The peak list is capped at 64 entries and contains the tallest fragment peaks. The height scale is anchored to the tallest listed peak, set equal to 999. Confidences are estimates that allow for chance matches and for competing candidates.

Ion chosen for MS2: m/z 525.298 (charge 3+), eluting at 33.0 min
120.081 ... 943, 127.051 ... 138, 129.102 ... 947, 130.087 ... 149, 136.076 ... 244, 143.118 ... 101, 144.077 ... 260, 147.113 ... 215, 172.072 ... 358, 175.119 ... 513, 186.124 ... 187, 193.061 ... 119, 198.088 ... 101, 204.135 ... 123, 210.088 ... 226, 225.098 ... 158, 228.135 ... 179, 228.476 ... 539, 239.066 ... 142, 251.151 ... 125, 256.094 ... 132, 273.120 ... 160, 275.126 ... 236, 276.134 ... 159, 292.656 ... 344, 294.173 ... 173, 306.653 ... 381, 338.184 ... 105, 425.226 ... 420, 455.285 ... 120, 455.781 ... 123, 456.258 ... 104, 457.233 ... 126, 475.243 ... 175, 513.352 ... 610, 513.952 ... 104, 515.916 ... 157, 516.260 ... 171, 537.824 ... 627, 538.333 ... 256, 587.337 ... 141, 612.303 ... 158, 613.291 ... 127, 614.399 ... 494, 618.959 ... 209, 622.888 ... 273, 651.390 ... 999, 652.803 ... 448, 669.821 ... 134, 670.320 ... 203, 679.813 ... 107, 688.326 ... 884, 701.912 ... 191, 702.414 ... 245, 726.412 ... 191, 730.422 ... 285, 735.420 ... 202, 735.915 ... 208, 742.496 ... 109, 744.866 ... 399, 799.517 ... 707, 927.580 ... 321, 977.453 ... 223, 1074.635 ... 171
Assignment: NGTGGLFQGKTPLRK (almost certain)
Modified residues: none
Chemical formula: C69H116N22O20
Calculated mass: 1572.8736 Da
From protein: Targeting protein for Xklp2 (TPX2, Q9ULW0)
Taxon: Homo sapiens
Observed mass: 1572.872 Da
Fragment ions:
120.081 ... 943 Imm-F, 127.051 ... 138 none, 129.102 ... 947 y1-H2O, 130.087 ... 149 y1-NH3, 136.076 ... 244 none, 143.118 ... 101 none, 144.077 ... 260 a2, 147.113 ... 215 y1, 172.072 ... 358 b2, 175.119 ... 513 none, 186.124 ... 187 internal GK, 193.061 ... 119 none, 198.088 ... 101 none, 204.135 ... 123 none, 210.088 ... 226 none, 225.098 ... 158 none, 228.135 ... 179 internal GGL, 228.476 ... 539 none, 239.066 ... 142 none, 251.151 ... 125 none, 256.094 ... 132 b3-NH3, 273.120 ... 160 b3, 275.126 ... 236 none, 276.134 ... 159 internal FQ, 292.656 ... 344 none, 294.173 ... 173 none, 306.653 ... 381 none, 338.184 ... 105 none, 425.226 ... 420 none, 455.285 ... 120 y8-H2O²⁺, 455.781 ... 123 y8-NH3²⁺, 456.258 ... 104 none, 457.233 ... 126 none, 475.243 ... 175 none, 513.352 ... 610 y4, 513.952 ... 104 none, 515.916 ... 157 none, 516.260 ... 171 none, 537.824 ... 627 y9²⁺, 538.333 ... 256 none, 587.337 ... 141 none, 612.303 ... 158 none, 613.291 ... 127 none, 614.399 ... 494 y5, 618.959 ... 209 none, 622.888 ... 273 none, 651.390 ... 999 y12²⁺, 652.803 ... 448 none, 669.821 ... 134 none, 670.320 ... 203 none, 679.813 ... 107 none, 688.326 ... 884 none, 701.912 ... 191 y13²⁺, 702.414 ... 245 y13²⁺ isotope, 726.412 ... 191 none, 730.422 ... 285 y14²⁺, 735.420 ... 202 none, 735.915 ... 208 none, 742.496 ... 109 y6, 744.866 ... 399 none, 799.517 ... 707 y7, 927.580 ... 321 y8, 977.453 ... 223 none, 1074.635 ... 171 y9

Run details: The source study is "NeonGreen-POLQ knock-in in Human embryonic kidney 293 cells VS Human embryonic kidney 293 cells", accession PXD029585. The sample comes from Homo sapiens. Recorded for this sample: strain: HEK-293T; material: nuclear extract; extract: mNeonGreen-Trap immunoprecipitation. Digestion enzyme: trypsin. Instrument = Orbitrap Exploris 480; fragmentation = HCD.